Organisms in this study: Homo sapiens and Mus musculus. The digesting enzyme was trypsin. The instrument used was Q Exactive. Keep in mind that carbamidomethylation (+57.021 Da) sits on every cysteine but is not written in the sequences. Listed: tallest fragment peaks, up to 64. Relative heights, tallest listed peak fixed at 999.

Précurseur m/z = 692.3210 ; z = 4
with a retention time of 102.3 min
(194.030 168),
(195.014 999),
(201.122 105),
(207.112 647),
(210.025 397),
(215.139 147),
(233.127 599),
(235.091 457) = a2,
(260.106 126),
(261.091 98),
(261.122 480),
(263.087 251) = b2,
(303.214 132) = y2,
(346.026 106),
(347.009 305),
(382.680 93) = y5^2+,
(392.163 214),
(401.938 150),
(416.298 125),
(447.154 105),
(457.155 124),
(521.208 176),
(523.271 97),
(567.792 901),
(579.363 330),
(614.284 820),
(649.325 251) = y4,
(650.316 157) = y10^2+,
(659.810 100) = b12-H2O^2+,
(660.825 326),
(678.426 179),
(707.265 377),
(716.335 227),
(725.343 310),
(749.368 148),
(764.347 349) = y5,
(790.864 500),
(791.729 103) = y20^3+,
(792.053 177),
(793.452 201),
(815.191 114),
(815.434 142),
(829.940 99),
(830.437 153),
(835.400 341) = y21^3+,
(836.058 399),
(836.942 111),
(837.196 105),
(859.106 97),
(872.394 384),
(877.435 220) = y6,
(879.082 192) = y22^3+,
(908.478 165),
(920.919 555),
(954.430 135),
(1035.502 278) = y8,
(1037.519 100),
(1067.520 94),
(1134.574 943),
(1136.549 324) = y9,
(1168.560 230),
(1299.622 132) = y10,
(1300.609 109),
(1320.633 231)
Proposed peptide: MMMQSGRKGTDIMYTGTLDCWRK
Match confidence: 90%
Calculated mass: 2765.2580 Da | Precursor error: -1.1 ppm | Intensity explained: 20% | Cleavages seen: 10 of 22